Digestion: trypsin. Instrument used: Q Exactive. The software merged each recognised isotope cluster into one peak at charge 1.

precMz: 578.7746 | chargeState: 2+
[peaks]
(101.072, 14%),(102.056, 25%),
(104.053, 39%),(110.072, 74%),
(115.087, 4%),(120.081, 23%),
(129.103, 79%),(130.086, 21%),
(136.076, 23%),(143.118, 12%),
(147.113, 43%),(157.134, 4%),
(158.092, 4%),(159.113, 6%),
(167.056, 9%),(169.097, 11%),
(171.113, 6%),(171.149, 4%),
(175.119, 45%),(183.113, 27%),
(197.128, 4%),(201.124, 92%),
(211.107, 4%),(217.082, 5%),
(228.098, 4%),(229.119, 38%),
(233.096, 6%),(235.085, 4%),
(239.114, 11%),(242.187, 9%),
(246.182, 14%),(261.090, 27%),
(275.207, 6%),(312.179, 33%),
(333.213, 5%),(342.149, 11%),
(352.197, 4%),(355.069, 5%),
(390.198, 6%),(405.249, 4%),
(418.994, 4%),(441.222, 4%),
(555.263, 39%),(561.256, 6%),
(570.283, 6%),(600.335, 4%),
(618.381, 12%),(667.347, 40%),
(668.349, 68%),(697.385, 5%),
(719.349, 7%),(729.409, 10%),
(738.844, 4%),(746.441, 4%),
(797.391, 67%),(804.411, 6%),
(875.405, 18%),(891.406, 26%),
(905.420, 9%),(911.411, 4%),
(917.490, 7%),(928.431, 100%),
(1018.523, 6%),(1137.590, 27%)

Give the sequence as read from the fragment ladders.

Taking the precursor at m/z 578.7746 with its charge of 2+, we get a neutral mass of 1155.535 Da.

y series, read from the C-terminus, beginning at water plus a proton (19.018):
y1 175.119: +156.101 = R
y2 312.179: +137.060 = H
y3 441.222: +129.043 = E
y4 555.263: +114.041 = N
y5 668.349: +113.086 = L/I
y6 797.391: +129.042 = E
y7 928.431: +131.040 = M
MH+ minus the last y ion: 228.11 = possibly D + L/I, or E + V, or M + P (order not shown)

Result: (228.11 Da)MELNEHR, incomplete where a mass is shown. Each L may be isoleucine.

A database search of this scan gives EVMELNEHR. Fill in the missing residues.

EV weighs 228.111, for the gap of 228.11.
The whole peptide comes to 1155.534 Da, against 1155.535 measured.

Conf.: secure
Peak labels: a1 at 102.056, imm M at 104.053, imm H at 110.072, y1-NH3 at 158.092, y1 at 175.119, a2 at 201.124, b2-H2O at 211.107, b2 at 229.119, internal ME-CO at 233.096, internal ME at 261.090, y2 at 312.179, b3-H2O at 342.149, y6-H2O++ at 390.198, y3 at 441.222, y4 at 555.263, y5 at 668.349, y6 at 797.391, y7-NH3 at 911.411, y7 at 928.431